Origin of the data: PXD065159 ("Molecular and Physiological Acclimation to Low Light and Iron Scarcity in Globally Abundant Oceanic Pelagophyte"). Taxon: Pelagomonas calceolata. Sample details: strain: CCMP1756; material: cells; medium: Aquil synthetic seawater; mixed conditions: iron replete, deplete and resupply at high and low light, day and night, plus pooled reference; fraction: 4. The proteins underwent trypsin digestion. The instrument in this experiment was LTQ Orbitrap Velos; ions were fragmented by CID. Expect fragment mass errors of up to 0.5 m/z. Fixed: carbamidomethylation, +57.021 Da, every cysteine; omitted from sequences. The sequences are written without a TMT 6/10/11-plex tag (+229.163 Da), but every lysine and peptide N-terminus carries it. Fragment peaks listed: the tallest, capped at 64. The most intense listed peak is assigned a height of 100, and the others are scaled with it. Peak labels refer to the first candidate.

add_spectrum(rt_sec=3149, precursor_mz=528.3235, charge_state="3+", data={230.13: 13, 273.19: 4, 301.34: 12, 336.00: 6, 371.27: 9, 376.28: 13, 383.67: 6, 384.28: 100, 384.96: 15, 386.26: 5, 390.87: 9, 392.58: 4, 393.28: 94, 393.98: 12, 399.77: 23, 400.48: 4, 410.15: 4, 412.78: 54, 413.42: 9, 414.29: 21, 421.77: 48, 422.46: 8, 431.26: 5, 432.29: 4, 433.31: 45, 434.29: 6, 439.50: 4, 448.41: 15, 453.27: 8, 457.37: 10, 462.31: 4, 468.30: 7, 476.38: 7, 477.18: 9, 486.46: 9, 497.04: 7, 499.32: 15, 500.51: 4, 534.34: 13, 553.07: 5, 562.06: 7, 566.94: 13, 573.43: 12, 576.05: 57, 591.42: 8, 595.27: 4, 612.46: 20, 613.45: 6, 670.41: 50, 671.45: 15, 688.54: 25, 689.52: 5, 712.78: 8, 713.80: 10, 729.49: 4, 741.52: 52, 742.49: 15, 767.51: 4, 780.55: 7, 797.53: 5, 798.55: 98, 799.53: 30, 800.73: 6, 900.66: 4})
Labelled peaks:
  371.27 b5++
  376.28 y1+
  386.26 b2+
  390.87 b6-H2O++
  393.28 y6++
  399.77 b6++
  412.78 y7-H2O++
  421.77 y7++
  433.31 y2+
  434.29 y2+ iso1
  448.41 b7++
  486.46 y8++
  499.32 b3+
  500.51 b3+ iso1
  534.34 y3+
  566.94 b10-H2O++
  573.43 y4-H2O+
  576.05 b10++
  591.42 y4+
  612.46 b4+
  613.45 b4+ iso1
  670.41 y5-H2O+
  688.54 y5+
  689.52 y5+ iso1
  741.52 b5+
  742.49 b5+ iso1
  767.51 y6-H2O+
  780.55 b6-H2O+
  798.55 b6+
  799.53 b6+ iso1
Proposed peptide: GVLLEGPPGTGK
Assignment confidence: 0.65
Alternatives: GVILEGPPGTGK 0.35
The I/L forms fit the peaks equally well.
Measured neutral mass: 1581.949 Da